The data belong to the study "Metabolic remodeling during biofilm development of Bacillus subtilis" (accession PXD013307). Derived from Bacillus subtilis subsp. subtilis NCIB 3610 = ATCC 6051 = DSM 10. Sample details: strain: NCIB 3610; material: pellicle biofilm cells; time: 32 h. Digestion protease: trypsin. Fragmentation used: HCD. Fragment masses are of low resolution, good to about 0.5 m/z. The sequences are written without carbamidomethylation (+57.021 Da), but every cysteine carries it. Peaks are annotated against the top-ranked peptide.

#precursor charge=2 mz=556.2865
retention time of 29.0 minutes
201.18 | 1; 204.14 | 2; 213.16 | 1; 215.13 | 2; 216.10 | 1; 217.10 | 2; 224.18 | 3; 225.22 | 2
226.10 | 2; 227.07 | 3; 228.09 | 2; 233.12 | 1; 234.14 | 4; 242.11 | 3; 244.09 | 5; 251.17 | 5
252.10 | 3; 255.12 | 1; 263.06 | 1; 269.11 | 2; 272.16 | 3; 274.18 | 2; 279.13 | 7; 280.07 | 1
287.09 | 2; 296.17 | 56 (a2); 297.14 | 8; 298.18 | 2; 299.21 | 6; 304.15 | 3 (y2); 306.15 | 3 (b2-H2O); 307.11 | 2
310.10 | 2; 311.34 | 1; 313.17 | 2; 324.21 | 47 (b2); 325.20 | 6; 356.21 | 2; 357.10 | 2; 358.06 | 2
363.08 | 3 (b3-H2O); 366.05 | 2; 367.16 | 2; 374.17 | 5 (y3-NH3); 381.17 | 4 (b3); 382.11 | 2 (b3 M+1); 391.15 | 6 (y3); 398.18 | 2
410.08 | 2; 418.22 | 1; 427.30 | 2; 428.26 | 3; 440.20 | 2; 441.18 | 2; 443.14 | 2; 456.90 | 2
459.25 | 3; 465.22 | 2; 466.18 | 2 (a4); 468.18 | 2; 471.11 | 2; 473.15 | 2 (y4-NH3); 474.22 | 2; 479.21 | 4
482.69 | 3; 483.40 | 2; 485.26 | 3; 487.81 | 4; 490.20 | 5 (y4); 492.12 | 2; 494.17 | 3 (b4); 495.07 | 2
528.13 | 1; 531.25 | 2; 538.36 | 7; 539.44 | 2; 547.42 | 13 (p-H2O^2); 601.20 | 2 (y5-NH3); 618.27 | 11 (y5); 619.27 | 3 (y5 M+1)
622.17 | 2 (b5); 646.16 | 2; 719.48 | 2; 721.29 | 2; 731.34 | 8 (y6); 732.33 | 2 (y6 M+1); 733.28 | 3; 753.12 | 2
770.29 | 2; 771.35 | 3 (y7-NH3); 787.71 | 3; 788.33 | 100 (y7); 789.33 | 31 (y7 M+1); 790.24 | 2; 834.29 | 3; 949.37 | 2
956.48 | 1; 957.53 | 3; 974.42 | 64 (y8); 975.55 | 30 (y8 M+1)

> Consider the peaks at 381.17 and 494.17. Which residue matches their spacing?
The residue mass of leucine or isoleucine (L/I) is 113.08, which matches the gap of 113.00.

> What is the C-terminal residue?
It is arginine (R).

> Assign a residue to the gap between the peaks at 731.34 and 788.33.
That is a gap of 56.99, so it matches glycine (G) (residue mass 57.02).

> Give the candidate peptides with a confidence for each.
HWGLQVSER
Reliability: 0.99

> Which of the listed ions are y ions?
y2, y3, y4, y5, y6, y7 and y8.

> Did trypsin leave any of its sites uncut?
No site was missed.

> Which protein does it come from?
Branched-chain-amino-acid aminotransferase 2 (ilvK, P39576), residues 271 to 279.